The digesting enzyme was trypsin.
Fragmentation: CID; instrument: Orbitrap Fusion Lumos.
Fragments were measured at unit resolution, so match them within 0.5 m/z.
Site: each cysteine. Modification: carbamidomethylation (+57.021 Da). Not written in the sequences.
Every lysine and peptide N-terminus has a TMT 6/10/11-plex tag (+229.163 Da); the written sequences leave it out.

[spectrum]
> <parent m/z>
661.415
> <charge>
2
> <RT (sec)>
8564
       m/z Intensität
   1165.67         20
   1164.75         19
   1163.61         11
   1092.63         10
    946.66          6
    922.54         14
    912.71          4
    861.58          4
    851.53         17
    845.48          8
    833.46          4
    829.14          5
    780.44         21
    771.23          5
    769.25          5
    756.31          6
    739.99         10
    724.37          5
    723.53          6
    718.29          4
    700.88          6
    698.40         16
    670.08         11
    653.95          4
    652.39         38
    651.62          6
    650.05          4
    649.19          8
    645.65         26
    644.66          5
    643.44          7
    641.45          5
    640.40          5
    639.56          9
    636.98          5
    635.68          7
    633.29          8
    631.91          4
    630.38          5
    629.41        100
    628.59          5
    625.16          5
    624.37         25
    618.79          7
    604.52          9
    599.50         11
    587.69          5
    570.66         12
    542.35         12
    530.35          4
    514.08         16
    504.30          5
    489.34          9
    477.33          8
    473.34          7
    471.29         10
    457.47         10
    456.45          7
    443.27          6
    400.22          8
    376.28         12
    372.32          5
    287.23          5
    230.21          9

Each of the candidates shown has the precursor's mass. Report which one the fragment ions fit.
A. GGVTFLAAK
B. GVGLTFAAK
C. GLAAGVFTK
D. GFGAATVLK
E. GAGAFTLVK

GLAAGVFTK, option C.

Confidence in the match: firm
Peak identities:
  287.23 b1
  372.32 a2
  376.28 y1
  400.22 b2
  443.27 a3
  471.29 b3
  477.33 y2
  542.35 b4
  599.50 b5
  624.37 y3
  652.39 prec-18^2+
  698.40 b6
  723.53 y4
  780.44 y5
  833.46 y6-18
  845.48 b7
  851.53 y6
  922.54 y7
  946.66 b8